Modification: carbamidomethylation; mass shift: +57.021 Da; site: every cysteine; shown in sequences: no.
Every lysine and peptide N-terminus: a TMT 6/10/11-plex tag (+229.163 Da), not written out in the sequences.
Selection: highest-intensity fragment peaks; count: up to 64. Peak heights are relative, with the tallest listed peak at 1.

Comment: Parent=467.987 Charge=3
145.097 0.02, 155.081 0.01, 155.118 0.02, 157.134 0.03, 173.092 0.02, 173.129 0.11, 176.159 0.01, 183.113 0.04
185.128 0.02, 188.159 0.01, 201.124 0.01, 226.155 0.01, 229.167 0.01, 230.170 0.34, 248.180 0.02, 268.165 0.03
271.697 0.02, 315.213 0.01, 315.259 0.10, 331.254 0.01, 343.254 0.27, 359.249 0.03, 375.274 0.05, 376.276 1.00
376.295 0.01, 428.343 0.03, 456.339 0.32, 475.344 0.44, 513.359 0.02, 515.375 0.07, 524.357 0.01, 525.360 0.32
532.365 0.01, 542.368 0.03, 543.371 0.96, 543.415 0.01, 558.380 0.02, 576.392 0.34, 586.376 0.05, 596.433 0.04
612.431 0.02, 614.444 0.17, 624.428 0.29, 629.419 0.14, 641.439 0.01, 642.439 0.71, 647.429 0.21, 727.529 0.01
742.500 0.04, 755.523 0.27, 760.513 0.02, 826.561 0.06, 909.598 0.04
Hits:
1) LLSVLATVK, high
Chemical formula: C60[13C]8H122N12[15N]2O16 | Calculated mass: 1400.9372 Da | Intensity explained: 94% | Backbone bonds with an ion: 8 of 8 | Source protein: Glycosaminoglycan xylosylkinase (FAM20B, O75063) | Residues: 379-387 | Neutral mass: 1400.939 Da
Annotation:
ion	m/z
int AT-CO	145.10
int AT-H2O	155.08
int LA-CO	157.13
int AT	173.09
int LS-CO	173.13
int LS-H2O	183.11
int LA	185.13
int LS	201.12
tag ion	230.17
y4-H2O²⁺	315.21
a1	315.26
b1	343.25
y1-NH3	359.25
y1	376.28
a2	428.34
b2	456.34
y2	475.34
a3	515.38
b3-H2O	525.36
b3	543.37
y3-H2O	558.38
y3	576.39
a4	614.44
b4-H2O	624.43
y4-H2O	629.42
b4	642.44
y4	647.43
a5	727.53
y5-H2O	742.50
b5	755.52
y5	760.51
b6	826.56
b7-H2O	909.60

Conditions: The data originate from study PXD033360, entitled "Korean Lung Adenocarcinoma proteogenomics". The biological source of the sample is Homo sapiens. Experimental condition: material: lung tissue; clinical group: never-smoker lung adenocarcinoma without EGFR or ALK alteration; extract: tryptic peptides, high-pH reversed-phase fraction, global proteome; fraction: 16. Proteins were digested with trypsin. For these measurements the instrument was Q Exactive and fragmentation was done by HCD.